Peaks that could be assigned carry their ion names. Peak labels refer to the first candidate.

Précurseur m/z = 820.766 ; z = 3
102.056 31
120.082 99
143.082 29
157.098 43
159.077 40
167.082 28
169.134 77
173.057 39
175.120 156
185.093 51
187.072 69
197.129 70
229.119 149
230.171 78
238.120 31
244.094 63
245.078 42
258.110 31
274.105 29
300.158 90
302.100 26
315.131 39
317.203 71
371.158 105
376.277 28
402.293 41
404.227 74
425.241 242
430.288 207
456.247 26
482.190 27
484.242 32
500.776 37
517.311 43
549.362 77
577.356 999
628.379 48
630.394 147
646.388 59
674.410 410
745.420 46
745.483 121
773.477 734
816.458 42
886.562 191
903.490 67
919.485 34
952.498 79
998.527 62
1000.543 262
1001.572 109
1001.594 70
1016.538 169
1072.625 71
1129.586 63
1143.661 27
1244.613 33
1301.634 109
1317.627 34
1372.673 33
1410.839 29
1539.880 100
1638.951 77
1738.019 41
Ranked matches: unknown
Observed mass: 2459.276 Da

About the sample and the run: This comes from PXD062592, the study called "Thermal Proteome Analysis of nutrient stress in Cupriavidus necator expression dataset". Sample: Cupriavidus necator H16. Conditions of this sample: strain: H16; material: cells. The peptides result from digestion with trypsin. The mass spectrometer used for acquisition was Q Exactive. Where isotope peaks gave a fragment's charge, it was converted to its singly charged m/z.